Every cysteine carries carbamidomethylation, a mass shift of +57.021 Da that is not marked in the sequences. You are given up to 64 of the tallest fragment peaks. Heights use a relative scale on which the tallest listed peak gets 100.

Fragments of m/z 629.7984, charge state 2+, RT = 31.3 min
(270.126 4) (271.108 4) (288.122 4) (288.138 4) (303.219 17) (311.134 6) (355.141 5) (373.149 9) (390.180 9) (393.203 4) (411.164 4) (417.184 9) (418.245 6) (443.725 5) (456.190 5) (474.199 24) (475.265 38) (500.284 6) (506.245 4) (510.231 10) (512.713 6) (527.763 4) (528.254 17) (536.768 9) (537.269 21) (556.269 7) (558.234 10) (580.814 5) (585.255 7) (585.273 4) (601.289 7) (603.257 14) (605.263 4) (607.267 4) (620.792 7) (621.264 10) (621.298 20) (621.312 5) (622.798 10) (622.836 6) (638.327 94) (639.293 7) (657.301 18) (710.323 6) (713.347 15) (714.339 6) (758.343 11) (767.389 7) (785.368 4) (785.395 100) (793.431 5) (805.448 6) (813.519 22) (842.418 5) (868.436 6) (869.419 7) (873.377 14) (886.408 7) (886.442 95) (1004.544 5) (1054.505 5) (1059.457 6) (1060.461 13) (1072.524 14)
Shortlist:
  GEWTFYGDRK (99%)
Mods: none; Monoisotopic mass: 1257.5778 Da; Precursor error: +3.5 ppm; Share of listed intensity explained: 64%; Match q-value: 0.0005; Residues the ladder does not order: R9-K10
What each peak is: y6 (785.395); y7 (886.442); y5 (638.327); y4 (475.265); b4 (474.199); y5-NH3 (621.298); y8-NH3 2+ (528.254); y2 (303.219); y8 (1072.524); b5-H2O (603.257); b5 (621.264); y8 2+ (536.768); b3 (373.149); y7-NH3 (869.419); precursor-H2O 2+ (620.792); y6-H2O (767.389); y9 2+ (601.289); y7-H2O (868.436); y3 (418.245); b3-H2O (355.141); b4-H2O (456.190); y7 2+ (443.725); y8-H2O (1054.505); y8-H2O 2+ (527.763); int. WT-H2O (270.126); y6 2+ (393.203); int. WT (288.138)

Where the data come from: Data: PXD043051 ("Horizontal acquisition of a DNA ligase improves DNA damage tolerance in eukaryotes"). Taxon: Adineta vaga. Recorded for this sample: material: whole animal soluble protein extract. Digest: trypsin. The spectra were recorded on timsTOF Pro.